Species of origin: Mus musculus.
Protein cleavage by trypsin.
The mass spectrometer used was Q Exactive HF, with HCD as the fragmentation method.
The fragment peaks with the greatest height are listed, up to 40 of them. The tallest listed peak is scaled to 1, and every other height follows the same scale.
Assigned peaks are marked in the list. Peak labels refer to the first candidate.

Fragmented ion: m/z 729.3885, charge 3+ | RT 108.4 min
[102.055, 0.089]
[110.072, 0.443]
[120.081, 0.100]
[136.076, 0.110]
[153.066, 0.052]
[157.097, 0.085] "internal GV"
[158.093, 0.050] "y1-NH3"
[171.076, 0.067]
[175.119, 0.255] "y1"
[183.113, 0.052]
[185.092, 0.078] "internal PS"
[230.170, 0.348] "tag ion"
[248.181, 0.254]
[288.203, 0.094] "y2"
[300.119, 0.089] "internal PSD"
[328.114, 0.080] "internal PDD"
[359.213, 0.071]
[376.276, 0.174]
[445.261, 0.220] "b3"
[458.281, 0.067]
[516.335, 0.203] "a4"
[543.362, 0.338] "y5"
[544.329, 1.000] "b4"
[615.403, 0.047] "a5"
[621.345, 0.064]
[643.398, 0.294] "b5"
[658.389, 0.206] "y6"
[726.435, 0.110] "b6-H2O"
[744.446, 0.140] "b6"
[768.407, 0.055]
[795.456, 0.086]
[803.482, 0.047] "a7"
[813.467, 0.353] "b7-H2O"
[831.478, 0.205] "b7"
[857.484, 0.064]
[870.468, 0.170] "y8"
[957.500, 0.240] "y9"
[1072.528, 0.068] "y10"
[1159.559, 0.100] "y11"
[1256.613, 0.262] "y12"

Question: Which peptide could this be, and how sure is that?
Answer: {"[+229.1629]-GTGVVTSVPSDSPDDLAALR": "99%"}

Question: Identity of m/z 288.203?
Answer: The ion at m/z 288.203 is y2, corresponding to the last 2 residues (LR), charge 1+.